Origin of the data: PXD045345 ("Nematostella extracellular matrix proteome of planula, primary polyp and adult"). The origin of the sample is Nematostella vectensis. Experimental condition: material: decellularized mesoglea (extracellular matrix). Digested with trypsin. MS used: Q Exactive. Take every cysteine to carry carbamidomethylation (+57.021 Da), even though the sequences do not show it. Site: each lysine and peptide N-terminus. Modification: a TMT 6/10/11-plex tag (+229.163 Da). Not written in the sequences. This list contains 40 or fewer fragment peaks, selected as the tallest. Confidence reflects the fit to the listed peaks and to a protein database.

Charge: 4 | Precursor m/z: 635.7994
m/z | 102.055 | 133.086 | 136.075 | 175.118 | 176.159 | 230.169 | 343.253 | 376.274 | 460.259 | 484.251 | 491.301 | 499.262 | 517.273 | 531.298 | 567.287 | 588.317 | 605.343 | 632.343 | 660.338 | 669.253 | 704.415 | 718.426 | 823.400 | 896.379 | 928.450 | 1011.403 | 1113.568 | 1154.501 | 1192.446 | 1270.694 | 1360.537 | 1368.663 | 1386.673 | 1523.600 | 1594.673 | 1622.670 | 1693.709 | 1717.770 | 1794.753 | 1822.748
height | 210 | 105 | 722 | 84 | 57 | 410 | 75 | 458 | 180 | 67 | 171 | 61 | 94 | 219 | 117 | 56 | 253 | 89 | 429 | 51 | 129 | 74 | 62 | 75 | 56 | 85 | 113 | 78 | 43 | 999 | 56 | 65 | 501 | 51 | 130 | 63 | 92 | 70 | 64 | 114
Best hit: TEAEYSEDPAYVAELNDK + a calcium ion in place of two protons (+37.947 Da) (site open) (prob. 90%)
Protein match: Vinculin (NEMVEDRAFT_v1g245872, A7SKI3); Position in protein: 659-676; Precursor neutral mass: 2539.168 Da
Peak identities: 102.055 is Imm-E, 136.075 is Imm-Y, 230.169 is tag ion, 376.274 is y1, 460.259 is b2, 491.301 is y2, 531.298 is b3, 588.317 is y3-NH3, 605.343 is y3, 632.343 is a4, 660.338 is b4, 718.426 is y4, 823.400 is b5, 1192.446 is b8, 1360.537 is b10, 1523.600 is b11, 1594.673 is a12, 1622.670 is b12, 1693.709 is b13, 1717.770 is y13, 1794.753 is a14, 1822.748 is b14